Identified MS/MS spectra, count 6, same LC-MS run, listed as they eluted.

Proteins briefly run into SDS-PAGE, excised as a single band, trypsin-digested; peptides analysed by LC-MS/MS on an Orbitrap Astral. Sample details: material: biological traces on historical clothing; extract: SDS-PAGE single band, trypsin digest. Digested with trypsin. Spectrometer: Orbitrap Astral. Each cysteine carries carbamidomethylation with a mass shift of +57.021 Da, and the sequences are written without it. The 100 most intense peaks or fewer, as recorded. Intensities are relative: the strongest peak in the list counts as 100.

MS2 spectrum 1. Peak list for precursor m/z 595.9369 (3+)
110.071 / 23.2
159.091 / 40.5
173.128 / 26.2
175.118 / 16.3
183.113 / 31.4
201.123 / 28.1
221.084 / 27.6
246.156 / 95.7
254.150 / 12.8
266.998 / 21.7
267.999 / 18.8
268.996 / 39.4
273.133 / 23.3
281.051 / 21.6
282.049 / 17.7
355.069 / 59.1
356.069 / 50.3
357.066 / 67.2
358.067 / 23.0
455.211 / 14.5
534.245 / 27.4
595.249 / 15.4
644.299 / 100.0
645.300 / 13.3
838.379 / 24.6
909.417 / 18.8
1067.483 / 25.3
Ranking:
* LSANWM(ox)SAAGHPGEDAR, 90%
Modified residues: oxidation on M6
Assigned peaks: 175.118 [y1], 246.156 [y2], 644.299 [y6], 838.379 [y8], 909.417 [y9], 455.211 [y9++], 1067.483 [y11], 534.245 [y11++], 201.123 [b2], 183.113 [b2-H2O], 254.150 [b3-H2O], 173.128 [a2], 110.071 [imm(H)], 159.091 [imm(W)], 645.300 [y6 isotope]

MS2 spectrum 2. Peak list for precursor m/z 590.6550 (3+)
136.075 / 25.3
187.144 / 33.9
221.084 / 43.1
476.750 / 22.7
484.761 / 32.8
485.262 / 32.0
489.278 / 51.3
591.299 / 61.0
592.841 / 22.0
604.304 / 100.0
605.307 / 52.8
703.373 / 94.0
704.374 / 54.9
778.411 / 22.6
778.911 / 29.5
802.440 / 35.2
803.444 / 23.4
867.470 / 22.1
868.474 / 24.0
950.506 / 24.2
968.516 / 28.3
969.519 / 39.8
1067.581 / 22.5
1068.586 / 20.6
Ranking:
* LTLRPGNDTVVDVQSR, 90%
Modified residues: none
Assigned peaks: 489.278 [y4], 604.304 [y5], 703.373 [y6], 802.440 [y7], 778.411 [y14++], 867.470 [b8], 968.516 [b9], 484.761 [b9++], 1067.581 [b10], 950.506 [b9-H2O], 187.144 [a2], 485.262 [b9++ isotope], 605.307 [y5 isotope], 704.374 [y6 isotope], 778.911 [y14++ isotope], 803.444 [y7 isotope], 868.474 [b8 isotope], 1068.586 [b10 isotope]

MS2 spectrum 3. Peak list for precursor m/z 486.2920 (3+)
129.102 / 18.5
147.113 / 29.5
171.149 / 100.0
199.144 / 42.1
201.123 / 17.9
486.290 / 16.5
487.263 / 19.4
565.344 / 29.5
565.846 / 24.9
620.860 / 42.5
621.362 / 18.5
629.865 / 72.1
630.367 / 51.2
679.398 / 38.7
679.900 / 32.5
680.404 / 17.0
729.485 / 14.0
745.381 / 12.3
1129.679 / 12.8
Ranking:
* VVEGETLKVELLK, 90%
Modified residues: none
Assigned peaks: 147.113 [y1], 729.485 [y6], 1129.679 [y10], 565.344 [y10++], 629.865 [y11++], 679.398 [y12++], 199.144 [b2], 129.102 [y1-H2O], 620.860 [y11-H2O++], 171.149 [a2], 486.290 [parent+++], 565.846 [y10++ isotope], 621.362 [y11-H2O++ isotope], 630.367 [y11++ isotope], 679.900 [y12++ isotope], 680.404 [y12++ 2nd isotope]

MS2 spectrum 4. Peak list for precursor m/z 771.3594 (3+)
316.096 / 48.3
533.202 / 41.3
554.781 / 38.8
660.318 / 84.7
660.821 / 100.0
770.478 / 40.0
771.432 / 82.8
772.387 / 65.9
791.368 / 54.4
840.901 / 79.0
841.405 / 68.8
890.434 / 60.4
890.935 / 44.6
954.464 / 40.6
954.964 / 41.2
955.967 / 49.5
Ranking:
* EGM(ox)AQVVFDPDRAETFAAADR, 90%
Modified residues: oxidation on M3
Assigned peaks: 660.318 [y12++], 791.368 [y14++], 840.901 [y15++], 890.434 [y16++], 954.464 [y17++], 533.202 [b5], 316.096 [b3-H2O], 660.821 [y12++ isotope], 841.405 [y15++ isotope], 890.935 [y16++ isotope], 954.964 [y17++ isotope]

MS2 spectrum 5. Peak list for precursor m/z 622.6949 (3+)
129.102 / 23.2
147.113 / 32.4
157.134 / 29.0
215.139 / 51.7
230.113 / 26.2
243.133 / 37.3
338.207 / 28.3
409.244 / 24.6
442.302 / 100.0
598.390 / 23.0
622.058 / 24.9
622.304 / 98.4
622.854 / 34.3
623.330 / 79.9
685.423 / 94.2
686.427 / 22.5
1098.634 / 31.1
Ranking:
* ELIAITQANNISGVPVVK, 90%
Modified residues: none
Assigned peaks: 147.113 [y1], 442.302 [y4], 598.390 [y6], 685.423 [y7], 243.133 [b2], 129.102 [y1-H2O], 338.207 [b3-H2O], 409.244 [b4-H2O], 215.139 [a2], 230.113 [TQ internal], 686.427 [y7 isotope]

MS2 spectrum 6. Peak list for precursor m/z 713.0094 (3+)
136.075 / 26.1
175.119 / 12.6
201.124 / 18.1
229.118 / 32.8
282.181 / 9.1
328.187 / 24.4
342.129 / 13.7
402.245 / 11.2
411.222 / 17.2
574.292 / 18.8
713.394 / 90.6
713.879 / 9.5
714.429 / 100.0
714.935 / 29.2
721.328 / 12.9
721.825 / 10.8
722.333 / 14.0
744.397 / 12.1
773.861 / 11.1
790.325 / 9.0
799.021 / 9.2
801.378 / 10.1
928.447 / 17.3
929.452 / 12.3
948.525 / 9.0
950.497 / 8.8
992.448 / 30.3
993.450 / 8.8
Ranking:
* VEVVTPEDYLGDVM(ox)GDLNR, 90%
Modified residues: oxidation on M14
Assigned peaks: 175.119 [y1], 402.245 [y3], 574.292 [y5], 721.328 [y6], 992.448 [y9], 229.118 [b2], 328.187 [b3], 928.447 [y9-CH4SO], 201.124 [a2], 342.129 [PED internal], 136.075 [imm(Y)], 929.452 [y9-CH4SO isotope], 993.450 [y9 isotope]